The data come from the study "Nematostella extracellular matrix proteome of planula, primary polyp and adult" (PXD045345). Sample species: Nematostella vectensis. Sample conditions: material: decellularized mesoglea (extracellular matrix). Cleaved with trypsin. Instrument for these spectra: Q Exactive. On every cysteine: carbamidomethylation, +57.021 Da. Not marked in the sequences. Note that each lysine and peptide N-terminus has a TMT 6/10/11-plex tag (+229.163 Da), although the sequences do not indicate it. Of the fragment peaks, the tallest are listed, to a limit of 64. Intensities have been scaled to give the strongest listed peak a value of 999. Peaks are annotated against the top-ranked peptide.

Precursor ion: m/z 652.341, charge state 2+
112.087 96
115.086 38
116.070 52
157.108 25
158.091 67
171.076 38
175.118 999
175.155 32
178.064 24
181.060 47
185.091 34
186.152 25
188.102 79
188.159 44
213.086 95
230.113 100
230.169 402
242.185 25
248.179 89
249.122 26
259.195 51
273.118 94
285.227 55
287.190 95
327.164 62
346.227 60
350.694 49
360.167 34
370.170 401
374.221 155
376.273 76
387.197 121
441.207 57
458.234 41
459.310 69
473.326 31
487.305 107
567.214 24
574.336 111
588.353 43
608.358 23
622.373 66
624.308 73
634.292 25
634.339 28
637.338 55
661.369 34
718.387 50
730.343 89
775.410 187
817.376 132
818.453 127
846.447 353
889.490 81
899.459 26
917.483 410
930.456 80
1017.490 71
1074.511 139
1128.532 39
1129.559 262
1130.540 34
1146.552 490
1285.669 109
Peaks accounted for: y1 (175.118) | y3 (387.197) | y4 (458.234) | y8 (730.343) | y9 (817.376) | y10 (930.456) | y11 (1017.490) | b1 (287.190) | b2 (374.221) | b3 (487.305) | b4 (574.336) | b5 (661.369) | b6 (718.387) | b7 (775.410) | b8 (846.447) | b9 (917.483) | b11 (1129.559) | y1-18 (157.108) | y1-17 (158.091) | y2-17 (273.118) | y3-17 (370.170) | y4-17 (441.207) | a1 (259.195) | a2 (346.227) | a3 (459.310) | a8 (818.453) | a9 (889.490) | internal-PD-28 (185.091) | internal-PD (213.086) | immonium R-17 (112.087) | cleaved tag (230.169)
Candidate: GSLSSGGAAPDR (very strong)
Mods: only the fixed ones
Matched intensity: 70%
Bonds covered: 10 of 11
Taxon: Nematostella vectensis
Cleavage: one end was not made by the enzyme
Residues whose order the peaks leave open: P10-D11